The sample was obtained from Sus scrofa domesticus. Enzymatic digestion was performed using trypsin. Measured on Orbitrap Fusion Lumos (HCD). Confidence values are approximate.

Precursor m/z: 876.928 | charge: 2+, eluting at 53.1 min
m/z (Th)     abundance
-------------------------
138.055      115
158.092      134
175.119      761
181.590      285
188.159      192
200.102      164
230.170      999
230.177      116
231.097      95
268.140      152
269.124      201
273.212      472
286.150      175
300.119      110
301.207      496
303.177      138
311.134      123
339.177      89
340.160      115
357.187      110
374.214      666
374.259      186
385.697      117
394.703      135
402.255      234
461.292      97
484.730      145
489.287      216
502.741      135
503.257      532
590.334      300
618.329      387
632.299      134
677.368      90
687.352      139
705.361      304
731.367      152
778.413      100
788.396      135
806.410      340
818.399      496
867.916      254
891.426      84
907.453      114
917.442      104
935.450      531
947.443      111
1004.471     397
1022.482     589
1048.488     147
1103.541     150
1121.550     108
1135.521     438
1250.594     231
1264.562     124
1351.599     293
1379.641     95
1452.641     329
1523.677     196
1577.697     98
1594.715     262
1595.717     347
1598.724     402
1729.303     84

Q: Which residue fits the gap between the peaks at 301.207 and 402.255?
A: For a gap of 101.048, the match is threonine (T), with residue mass 101.048.

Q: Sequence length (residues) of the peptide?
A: Peptide length = 14 residues.

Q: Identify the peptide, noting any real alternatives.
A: (+229.16)-ATSESTESVEEAQR (prob. 0.99)

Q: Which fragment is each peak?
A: 175.119 y1, 303.177 y2, 374.214 y3, 503.257 y4, 632.299 y5, 731.367 y6, 818.399 y7, 947.443 y8, 1048.488 y9, 1135.521 y10, 1264.562 y11, 1351.599 y12, 1452.641 y13, 301.207 b1, 402.255 b2, 489.287 b3, 618.329 b4, 705.361 b5, 806.410 b6, 935.450 b7, 1022.482 b8, 1121.550 b9, 1250.594 b10, 1379.641 b11, 158.092 y1-NH3, 286.150 y2-NH3, 357.187 y3-NH3, 687.352 b5-H2O, 788.396 b6-H2O, 917.442 b7-H2O, 1004.471 b8-H2O, 1103.541 b9-H2O, 273.212 a1, 374.259 a2, 461.292 a3, 590.334 a4, 677.368 a5, 778.413 a6, 907.453 a7, 867.916 p-H2O++, 200.102 AQ internal, 231.097 TE internal, 230.170 intact tag